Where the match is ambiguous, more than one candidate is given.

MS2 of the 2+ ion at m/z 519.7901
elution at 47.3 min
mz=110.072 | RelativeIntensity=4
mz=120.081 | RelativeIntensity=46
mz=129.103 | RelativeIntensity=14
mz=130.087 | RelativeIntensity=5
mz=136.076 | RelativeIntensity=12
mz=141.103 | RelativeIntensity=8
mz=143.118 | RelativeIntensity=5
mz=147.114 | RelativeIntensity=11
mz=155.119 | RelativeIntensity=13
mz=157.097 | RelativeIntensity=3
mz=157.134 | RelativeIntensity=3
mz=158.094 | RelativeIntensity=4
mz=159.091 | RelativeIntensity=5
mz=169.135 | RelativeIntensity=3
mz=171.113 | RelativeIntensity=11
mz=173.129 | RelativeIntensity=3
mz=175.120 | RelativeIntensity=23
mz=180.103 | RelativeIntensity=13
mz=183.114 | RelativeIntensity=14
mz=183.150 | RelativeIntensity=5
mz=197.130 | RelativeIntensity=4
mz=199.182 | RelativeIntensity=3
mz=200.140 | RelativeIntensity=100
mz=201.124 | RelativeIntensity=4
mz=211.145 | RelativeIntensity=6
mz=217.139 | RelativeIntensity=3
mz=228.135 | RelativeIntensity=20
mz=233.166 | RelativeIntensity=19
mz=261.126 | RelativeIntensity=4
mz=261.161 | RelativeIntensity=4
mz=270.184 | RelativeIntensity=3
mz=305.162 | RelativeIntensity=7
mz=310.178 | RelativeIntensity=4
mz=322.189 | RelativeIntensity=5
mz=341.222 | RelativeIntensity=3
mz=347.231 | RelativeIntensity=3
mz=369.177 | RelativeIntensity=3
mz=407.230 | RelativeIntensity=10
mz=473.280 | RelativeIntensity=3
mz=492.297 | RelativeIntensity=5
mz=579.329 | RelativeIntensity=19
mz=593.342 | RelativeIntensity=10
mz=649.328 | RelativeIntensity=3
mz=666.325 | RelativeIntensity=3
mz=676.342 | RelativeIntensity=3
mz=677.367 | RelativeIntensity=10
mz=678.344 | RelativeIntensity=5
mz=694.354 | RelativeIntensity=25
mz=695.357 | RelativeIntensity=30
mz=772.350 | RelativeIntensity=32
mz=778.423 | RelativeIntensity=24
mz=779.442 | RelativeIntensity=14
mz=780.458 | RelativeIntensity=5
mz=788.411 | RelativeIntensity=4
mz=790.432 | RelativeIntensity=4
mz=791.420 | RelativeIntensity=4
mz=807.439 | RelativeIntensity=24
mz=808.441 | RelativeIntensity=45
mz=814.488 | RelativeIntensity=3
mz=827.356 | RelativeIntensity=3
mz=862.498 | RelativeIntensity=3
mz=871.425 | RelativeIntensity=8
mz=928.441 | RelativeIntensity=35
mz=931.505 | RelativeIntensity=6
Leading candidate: FLTGFNALR, probability 75%
Explained peaks:
mz=110.072 | RelativeIntensity=4 | annotation=none
mz=120.081 | RelativeIntensity=46 | annotation=immonium F
mz=129.103 | RelativeIntensity=14 | annotation=none
mz=130.087 | RelativeIntensity=5 | annotation=none
mz=136.076 | RelativeIntensity=12 | annotation=none
mz=141.103 | RelativeIntensity=8 | annotation=none
mz=143.118 | RelativeIntensity=5 | annotation=none
mz=147.114 | RelativeIntensity=11 | annotation=none
mz=155.119 | RelativeIntensity=13 | annotation=none
mz=157.097 | RelativeIntensity=3 | annotation=none
mz=157.134 | RelativeIntensity=3 | annotation=none
mz=158.094 | RelativeIntensity=4 | annotation=y1-NH3+
mz=159.091 | RelativeIntensity=5 | annotation=none
mz=169.135 | RelativeIntensity=3 | annotation=none
mz=171.113 | RelativeIntensity=11 | annotation=none
mz=173.129 | RelativeIntensity=3 | annotation=none
mz=175.120 | RelativeIntensity=23 | annotation=y1+
mz=180.103 | RelativeIntensity=13 | annotation=none
mz=183.114 | RelativeIntensity=14 | annotation=none
mz=183.150 | RelativeIntensity=5 | annotation=none
mz=197.130 | RelativeIntensity=4 | annotation=none
mz=199.182 | RelativeIntensity=3 | annotation=none
mz=200.140 | RelativeIntensity=100 | annotation=none
mz=201.124 | RelativeIntensity=4 | annotation=none
mz=211.145 | RelativeIntensity=6 | annotation=none
mz=217.139 | RelativeIntensity=3 | annotation=none
mz=228.135 | RelativeIntensity=20 | annotation=none
mz=233.166 | RelativeIntensity=19 | annotation=a2+
mz=261.126 | RelativeIntensity=4 | annotation=none
mz=261.161 | RelativeIntensity=4 | annotation=b2+
mz=270.184 | RelativeIntensity=3 | annotation=none
mz=305.162 | RelativeIntensity=7 | annotation=none
mz=310.178 | RelativeIntensity=4 | annotation=none
mz=322.189 | RelativeIntensity=5 | annotation=none
mz=341.222 | RelativeIntensity=3 | annotation=none
mz=347.231 | RelativeIntensity=3 | annotation=none
mz=369.177 | RelativeIntensity=3 | annotation=none
mz=407.230 | RelativeIntensity=10 | annotation=none
mz=473.280 | RelativeIntensity=3 | annotation=y4+
mz=492.297 | RelativeIntensity=5 | annotation=none
mz=579.329 | RelativeIntensity=19 | annotation=none
mz=593.342 | RelativeIntensity=10 | annotation=none
mz=649.328 | RelativeIntensity=3 | annotation=none
mz=666.325 | RelativeIntensity=3 | annotation=none
mz=676.342 | RelativeIntensity=3 | annotation=none
mz=677.367 | RelativeIntensity=10 | annotation=y6+
mz=678.344 | RelativeIntensity=5 | annotation=none
mz=694.354 | RelativeIntensity=25 | annotation=none
mz=695.357 | RelativeIntensity=30 | annotation=none
mz=772.350 | RelativeIntensity=32 | annotation=none
mz=778.423 | RelativeIntensity=24 | annotation=y7+
mz=779.442 | RelativeIntensity=14 | annotation=none
mz=780.458 | RelativeIntensity=5 | annotation=none
mz=788.411 | RelativeIntensity=4 | annotation=none
mz=790.432 | RelativeIntensity=4 | annotation=none
mz=791.420 | RelativeIntensity=4 | annotation=none
mz=807.439 | RelativeIntensity=24 | annotation=none
mz=808.441 | RelativeIntensity=45 | annotation=none
mz=814.488 | RelativeIntensity=3 | annotation=none
mz=827.356 | RelativeIntensity=3 | annotation=none
mz=862.498 | RelativeIntensity=3 | annotation=none
mz=871.425 | RelativeIntensity=8 | annotation=none
mz=928.441 | RelativeIntensity=35 | annotation=none
mz=931.505 | RelativeIntensity=6 | annotation=none

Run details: The proteins were cleaved with trypsin. MS2 fragmentation method: HCD.